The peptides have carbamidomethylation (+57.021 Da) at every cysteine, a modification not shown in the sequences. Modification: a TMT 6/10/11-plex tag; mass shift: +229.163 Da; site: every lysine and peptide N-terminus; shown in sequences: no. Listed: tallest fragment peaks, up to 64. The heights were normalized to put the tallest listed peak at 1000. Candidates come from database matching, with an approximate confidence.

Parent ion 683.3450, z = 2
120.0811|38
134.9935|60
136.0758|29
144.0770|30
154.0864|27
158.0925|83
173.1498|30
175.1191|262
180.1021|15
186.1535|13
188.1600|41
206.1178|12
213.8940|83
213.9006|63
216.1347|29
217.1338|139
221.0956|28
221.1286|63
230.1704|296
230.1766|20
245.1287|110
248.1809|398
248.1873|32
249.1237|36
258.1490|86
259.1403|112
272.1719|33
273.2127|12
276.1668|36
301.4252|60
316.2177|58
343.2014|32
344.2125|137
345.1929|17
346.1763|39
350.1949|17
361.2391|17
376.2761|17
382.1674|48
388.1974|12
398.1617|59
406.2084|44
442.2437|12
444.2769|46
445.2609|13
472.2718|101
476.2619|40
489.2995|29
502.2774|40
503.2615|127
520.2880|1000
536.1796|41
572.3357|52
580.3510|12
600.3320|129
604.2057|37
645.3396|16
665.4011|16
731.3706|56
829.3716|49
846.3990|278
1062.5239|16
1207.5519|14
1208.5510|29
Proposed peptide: NQQMDPFTR [secure]
Calculated mass: 1364.6710 Da
Precursor error: +3.3 ppm
Cleavages seen: 7 of 8
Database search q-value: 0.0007
Protein: RNA polymerase-associated protein RTF1 homolog (Rtf1, A2AQ19)
Order not shown by the fragments: P6-F7
Matched peaks: [(520.2880, "y4"), (230.1704, "intact tag"), (846.3990, "b5"), (175.1191, "y1"), (217.1338, "internal PF-CO"), (344.2125, "b1"), (600.3320, "b3"), (503.2615, "y4-NH3"), (259.1403, "y2-NH3"), (245.1287, "internal PF"), (472.2718, "b2"), (158.0925, "y1-NH3"), (221.1286, "internal FT-CO"), (316.2177, "a1"), (731.3706, "b4"), (572.3357, "a3"), (829.3716, "b5-NH3"), (444.2769, "a2"), (406.2084, "y3-NH3"), (502.2774, "y4-H2O"), (346.1763, "internal PFT"), (120.0811, "imm. F"), (249.1237, "internal FT"), (276.1668, "y2")]

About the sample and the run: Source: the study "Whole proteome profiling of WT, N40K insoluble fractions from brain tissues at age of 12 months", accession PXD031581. organism=Mus musculus. The sample: run type: fraction series; material: hippocampus; time: 12 months of age; extract: RIPA-insoluble fraction (8 M urea, 2% SDS); tmt mix: wild type and N40K transgenic; fraction: 35. Protein cleavage by trypsin. Measured on Q Exactive HF (HCD).